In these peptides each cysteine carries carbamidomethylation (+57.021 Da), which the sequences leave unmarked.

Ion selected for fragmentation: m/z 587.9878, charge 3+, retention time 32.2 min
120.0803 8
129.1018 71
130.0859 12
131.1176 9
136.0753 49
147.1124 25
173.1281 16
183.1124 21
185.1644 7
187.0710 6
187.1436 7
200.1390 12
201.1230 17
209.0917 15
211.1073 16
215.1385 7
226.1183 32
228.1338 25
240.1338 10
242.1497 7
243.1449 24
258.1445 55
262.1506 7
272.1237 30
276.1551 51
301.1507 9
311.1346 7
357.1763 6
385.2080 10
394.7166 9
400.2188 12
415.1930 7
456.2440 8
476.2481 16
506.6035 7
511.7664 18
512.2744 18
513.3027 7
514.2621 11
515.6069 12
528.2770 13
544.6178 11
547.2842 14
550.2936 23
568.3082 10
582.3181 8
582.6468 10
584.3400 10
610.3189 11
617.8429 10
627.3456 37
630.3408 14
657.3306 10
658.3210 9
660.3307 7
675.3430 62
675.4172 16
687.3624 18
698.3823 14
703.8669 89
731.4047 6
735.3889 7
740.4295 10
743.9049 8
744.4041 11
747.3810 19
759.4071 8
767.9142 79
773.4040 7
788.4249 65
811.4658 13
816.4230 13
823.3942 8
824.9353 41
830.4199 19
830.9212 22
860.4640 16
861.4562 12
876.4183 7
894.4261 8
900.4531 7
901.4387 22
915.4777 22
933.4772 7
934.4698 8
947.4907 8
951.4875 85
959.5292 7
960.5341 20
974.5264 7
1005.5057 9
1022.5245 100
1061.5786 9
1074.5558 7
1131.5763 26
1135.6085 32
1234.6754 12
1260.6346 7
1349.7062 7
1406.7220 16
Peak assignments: 147.11 (y1 +K), 276.16 (y2 +E), 547.28 (y4 +RD), 675.34 (y5 +Q), 788.42 (y6 +I), 394.72 (y6^2), 951.49 (y7 +Y), 476.25 (y7^2), 1022.52 (y8 +A), 511.77 (y8^2), 1135.61 (y9 +I), 568.31 (y9^2), 1234.68 (y10 +V), 617.84 (y10^2), 1349.71 (y11 +D), 1406.72 (y12 +G), 703.87 (y12^2), 767.91 (y13^2 +K), 512.27 (y13^3), 824.94 (y14^2 +N), 550.29 (y14^3), 228.13 (b2 +IN), 528.28 (b5 +KGD), 627.35 (b6 +V), 740.43 (b7 +I), 811.47 (b8 +A), 974.53 (b9 +Y), 743.90 (b13^2), 129.10 (y1-H2O), 130.09 (y1-NH3), 258.14 (y2-H2O), 657.33 (y5-H2O), 658.32 (y5-NH3), 933.48 (y7-H2O), 934.47 (y7-NH3), 1005.51 (y8-NH3), 759.41 (y13-NH3^2), 816.42 (y14-NH3^2), 211.11 (b2-NH3), 610.32 (b6-NH3), 735.39 (b13-NH3^2), 200.14 (a2), 242.15 (int IQ), 243.14 (int NK), 272.12 (int GDV), 301.15 (int KGD), 385.21 (int GDVI), 400.22 (int KGDV), 415.19 (int NKGD), 136.08 (imm(Y)), 744.40 (b13^2+i)
First choice: INKGDVIAYIQRDEK
How sure: 99%
Also possible: none found
PTMs: none
Elemental formula: C77H128N22O25
Calculated monoisotopic mass: 1760.9421 Da
Mass error: -0.3 ppm
Intensity explained: 69%
Neutral mass: 1760.942 Da

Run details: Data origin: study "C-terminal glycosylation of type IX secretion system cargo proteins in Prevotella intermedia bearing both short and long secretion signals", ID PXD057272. This one is from Prevotella intermedia ATCC 25611 = DSM 20706. Recorded for this sample: strain: ATCC 25611; medium: brain-heart infusion and tryptic soy broth with hemin, vitamin K and cysteine; time: 24 h growth. Proteolysis was carried out with trypsin. Acquisition was done on Orbitrap Fusion Lumos.